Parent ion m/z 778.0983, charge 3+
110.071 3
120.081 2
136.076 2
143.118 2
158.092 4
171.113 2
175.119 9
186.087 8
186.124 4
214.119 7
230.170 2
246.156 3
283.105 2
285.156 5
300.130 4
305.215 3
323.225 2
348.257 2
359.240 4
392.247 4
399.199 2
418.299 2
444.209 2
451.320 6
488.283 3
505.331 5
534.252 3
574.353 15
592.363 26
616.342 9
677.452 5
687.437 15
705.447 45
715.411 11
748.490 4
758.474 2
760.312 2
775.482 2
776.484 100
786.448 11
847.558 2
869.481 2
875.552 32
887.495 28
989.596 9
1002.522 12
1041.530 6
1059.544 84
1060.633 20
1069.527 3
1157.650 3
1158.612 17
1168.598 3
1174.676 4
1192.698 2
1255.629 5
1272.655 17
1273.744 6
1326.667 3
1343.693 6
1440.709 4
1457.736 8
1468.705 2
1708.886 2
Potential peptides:
  [+304.2071]-SLSLAVNANVGDTAVQELAR - confident, 99%
PTMs: a TMTpro tag on the N-terminus; Monoisotopic mass: 2331.2719 Da; Cleavages seen: 19 of 19; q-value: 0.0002; Protein: F-box/LRR-repeat protein 15 (Fbxl15, D4ABB4); Location: 197-216; Observed mass: 2331.273 Da; Order taken from the database: none
Peak annotations:
  143.118 int AV-CO
  158.092 y1-NH3
  171.113 int AV
  175.119 y1
  186.087 int NA
  186.124 int VN-CO
  214.119 int VN
  246.156 y2
  285.156 int AVN
  300.130 int NAN
  305.215 whole tag
  359.240 y3
  392.247 b1
  399.199 int VNAN
  488.283 y4
  505.331 b2
  574.353 b3-H2O
  592.363 b3
  616.342 y5
  677.452 a4
  687.437 b4-H2O
  705.447 b4
  715.411 y6
  748.490 a5
  758.474 b5-H2O
  776.484 b5
  786.448 y7
  847.558 a6
  869.481 y8-H2O
  875.552 b6
  887.495 y8
  989.596 b7
  1002.522 y9
  1041.530 y10-H2O
  1059.544 y10
  1060.633 b8
  1157.650 b9-NH3
  1158.612 y11
  1174.676 b9
  1255.629 y12-NH3
  1272.655 y12
  1273.744 b10
  1326.667 y13-NH3
  1343.693 y13
  1440.709 y14-NH3
  1457.736 y14

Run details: The sample was sourced from Rattus norvegicus. Experimental condition: material: hippocampus; time: young adult (8 weeks old at start); tmt mix: ethanol gavage and water gavage rats; fraction: 3. Protease for the digest: trypsin. The peptides were measured on Q Exactive HF.